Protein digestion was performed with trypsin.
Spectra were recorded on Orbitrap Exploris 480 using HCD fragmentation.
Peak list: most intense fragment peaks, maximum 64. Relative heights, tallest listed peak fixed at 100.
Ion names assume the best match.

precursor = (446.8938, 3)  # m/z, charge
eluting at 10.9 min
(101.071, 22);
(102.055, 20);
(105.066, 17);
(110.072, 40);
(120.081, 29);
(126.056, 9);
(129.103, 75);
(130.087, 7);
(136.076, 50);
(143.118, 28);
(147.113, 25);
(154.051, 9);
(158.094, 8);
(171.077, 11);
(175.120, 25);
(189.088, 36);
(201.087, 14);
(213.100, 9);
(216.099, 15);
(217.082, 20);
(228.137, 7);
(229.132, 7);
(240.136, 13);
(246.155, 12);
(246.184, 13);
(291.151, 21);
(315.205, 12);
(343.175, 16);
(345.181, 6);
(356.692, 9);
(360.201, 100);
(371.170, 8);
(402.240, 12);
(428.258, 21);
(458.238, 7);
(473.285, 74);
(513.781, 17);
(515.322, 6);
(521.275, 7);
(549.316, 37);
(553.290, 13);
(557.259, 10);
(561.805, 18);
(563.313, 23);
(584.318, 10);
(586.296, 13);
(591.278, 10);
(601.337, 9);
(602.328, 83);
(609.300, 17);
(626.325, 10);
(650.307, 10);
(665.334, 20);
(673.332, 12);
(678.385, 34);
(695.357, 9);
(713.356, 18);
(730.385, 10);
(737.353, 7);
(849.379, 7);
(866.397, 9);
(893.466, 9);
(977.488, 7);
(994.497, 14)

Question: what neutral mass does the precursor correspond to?
1337.660 Da, where the mass equals 3 times (m/z − 1.00728).

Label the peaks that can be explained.
101.071 is immonium Q; 102.055 is immonium E; 136.076 is immonium Y; 158.094 is y1-NH3; 175.120 is y1; 189.088 is a2; 217.082 is b2; 228.137 is int IN; 229.132 is y2-NH3; 246.155 is y2; 343.175 is y3-NH3; 345.181 is b3; 356.692 is y6-H2O^2; 360.201 is y3; 473.285 is y4; 521.275 is int KTYQ; 553.290 is y9-NH3^2; 561.805 is y9^2; 584.318 is y5-H2O; 591.278 is b5-H2O; 602.328 is y5; 609.300 is b5; 626.325 is y10^2; 713.356 is y6-NH3; 730.385 is y6; 737.353 is b6; 849.379 is b7-NH3; 866.397 is b7; 977.488 is y8-NH3; 994.497 is y8

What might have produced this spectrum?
{"SEKTYQEINAR": "secure"}

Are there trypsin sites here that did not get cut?
1, located after K3.

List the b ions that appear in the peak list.
b2, b3, b5, b6 and b7.

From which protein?
Uncharacterized conserved protein, DUF39 family (SAMN02745219_02792, A0A1M6K6F4, Desulfofundulus thermosubterraneus), residues 2 to 12.

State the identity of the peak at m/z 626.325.
m/z 626.325 is assigned as y10^2, that is, the last 10 residues (EKTYQEINAR), charge 2+.